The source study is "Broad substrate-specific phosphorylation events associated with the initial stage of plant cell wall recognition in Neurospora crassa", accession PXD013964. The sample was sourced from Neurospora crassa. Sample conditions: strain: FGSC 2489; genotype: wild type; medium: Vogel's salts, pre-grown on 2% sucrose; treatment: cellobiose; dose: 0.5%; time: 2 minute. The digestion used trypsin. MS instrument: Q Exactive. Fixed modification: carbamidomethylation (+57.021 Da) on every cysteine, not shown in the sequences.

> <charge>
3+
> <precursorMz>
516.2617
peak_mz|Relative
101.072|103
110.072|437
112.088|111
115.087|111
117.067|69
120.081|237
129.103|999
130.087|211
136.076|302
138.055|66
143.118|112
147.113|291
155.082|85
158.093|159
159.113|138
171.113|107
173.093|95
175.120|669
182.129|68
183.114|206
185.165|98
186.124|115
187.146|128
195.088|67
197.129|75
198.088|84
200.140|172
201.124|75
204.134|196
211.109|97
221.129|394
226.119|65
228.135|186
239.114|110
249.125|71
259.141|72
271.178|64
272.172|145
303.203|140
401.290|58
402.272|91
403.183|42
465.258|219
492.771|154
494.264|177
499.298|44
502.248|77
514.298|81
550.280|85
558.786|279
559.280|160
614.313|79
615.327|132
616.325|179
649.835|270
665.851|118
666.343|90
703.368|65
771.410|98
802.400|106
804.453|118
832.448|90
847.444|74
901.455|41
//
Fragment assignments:
y1	175.120
a2	221.129
y12²⁺	649.835
imm. F	120.081
y1-NH3	158.093
y9²⁺	492.771
imm. R-NH3	112.088
imm. Q	101.072
y7	771.410
y10²⁺	550.280
y11²⁺	614.313
b2	249.125
Peptide matches:
1) TFAQDGRPQLGNSR, 90%
Modified residues: none | Elemental formula: C64H103N23O22 | Monoisotopic mass: 1545.7648 Da | Matched intensity: 25% | Backbone bonds with an ion: 6 of 13 | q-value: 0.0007 | Measured neutral mass: 1545.763 Da